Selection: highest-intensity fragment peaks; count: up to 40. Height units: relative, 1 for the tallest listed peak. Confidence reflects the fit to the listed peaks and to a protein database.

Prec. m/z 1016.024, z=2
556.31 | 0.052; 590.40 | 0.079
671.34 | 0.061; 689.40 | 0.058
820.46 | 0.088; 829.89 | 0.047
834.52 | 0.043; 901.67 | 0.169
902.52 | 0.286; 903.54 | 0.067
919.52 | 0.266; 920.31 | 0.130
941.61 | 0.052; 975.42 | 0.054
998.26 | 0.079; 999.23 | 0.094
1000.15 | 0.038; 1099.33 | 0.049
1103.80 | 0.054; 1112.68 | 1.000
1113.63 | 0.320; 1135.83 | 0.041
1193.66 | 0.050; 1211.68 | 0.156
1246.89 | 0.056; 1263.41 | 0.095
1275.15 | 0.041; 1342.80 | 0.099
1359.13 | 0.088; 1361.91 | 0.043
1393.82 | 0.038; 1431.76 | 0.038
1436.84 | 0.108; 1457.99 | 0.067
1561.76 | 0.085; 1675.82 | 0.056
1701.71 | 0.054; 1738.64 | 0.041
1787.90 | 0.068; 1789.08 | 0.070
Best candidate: VM(ox)VEDVMVPDSTEILLPK (85%) or VMVEDVM(ox)VPDSTEILLPK (5%)
Chemical formula: C89H151N19O30S2
Bonds covered: 6 of 17
Observed mass: 2030.033 Da
Stretches of unproven order: V1-D5, P9-I14, P17-K18
Fragment matches (best match):
b5	590.40
b6-H2O	671.34
b6	689.40
b7	820.46
y15-H2O++	834.52
b8-H2O	901.67
b8-NH3	902.52
b8-NH3 M+1	903.54
b8	919.52
y10	1112.68
y10 M+1	1113.63
y11-H2O	1193.66
y11	1211.68
y12	1342.80
b14	1561.76
b16	1787.90
b16 M+1	1789.08

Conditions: Organisms in this study: Bathymodiolus thermophilus and Bathymodiolus azoricus. Conditions of this sample: material: gill tissue. Peptides were produced with trypsin as the protease. Fragment tolerance: 0.5 m/z.